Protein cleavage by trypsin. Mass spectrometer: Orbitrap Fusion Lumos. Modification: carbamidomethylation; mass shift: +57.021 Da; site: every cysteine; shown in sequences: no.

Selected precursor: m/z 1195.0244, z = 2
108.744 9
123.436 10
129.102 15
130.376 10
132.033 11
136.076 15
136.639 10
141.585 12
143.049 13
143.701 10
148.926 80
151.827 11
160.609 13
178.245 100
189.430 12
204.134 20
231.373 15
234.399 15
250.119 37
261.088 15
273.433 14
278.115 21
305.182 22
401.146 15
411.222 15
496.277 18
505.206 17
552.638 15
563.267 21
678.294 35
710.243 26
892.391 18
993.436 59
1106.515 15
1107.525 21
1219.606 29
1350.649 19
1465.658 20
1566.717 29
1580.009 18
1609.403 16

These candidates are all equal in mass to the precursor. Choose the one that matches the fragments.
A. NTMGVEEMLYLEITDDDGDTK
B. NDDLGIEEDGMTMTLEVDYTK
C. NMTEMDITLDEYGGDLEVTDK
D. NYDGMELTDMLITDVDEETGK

Select D (NYDGMELTDMLITDVDEETGK). The counts of b and y ions that match are 1 for A, 1 for B, 0 for C and 13 for D.

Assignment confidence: 99%
Annotation: 129.102 = y1-H2O, 136.076 = Imm-Y, 204.134 = y2, 250.119 = a2, 261.088 = b2-NH3, 278.115 = b2, 305.182 = y3, 563.267 = y5, 678.294 = y6, 710.243 = b6, 892.391 = y8, 993.436 = y9, 1106.515 = y10, 1107.525 = y10 iso1, 1219.606 = y11, 1350.649 = y12, 1465.658 = y13, 1566.717 = y14